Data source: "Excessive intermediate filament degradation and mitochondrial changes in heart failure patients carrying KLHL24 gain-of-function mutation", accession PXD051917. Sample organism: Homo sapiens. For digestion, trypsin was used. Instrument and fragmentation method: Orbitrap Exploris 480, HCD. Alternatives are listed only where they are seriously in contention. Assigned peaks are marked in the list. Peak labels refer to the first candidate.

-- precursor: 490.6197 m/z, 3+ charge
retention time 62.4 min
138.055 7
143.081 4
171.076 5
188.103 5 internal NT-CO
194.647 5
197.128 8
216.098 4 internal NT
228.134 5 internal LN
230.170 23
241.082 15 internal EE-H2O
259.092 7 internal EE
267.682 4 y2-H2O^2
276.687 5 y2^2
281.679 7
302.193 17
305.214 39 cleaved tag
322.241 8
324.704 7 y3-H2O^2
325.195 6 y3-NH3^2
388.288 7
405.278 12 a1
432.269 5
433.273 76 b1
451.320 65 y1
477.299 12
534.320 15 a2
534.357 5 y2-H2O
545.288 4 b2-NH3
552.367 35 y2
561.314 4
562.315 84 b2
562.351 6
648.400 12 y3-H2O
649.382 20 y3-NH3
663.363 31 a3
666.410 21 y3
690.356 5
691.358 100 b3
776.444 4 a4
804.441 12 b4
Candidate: (+304.21)-QEELNTK(+304.21)
Match confidence: 0.99
PTMs: a TMTpro tag on the N-terminus and a TMTpro tag on K7
Formula: C51[13C]14H110N12[15N]4O21
Explained intensity: 83%
Bond coverage: 6 of 6
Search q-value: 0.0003
Neutral mass: 1468.837 Da
Order not shown by the fragments: none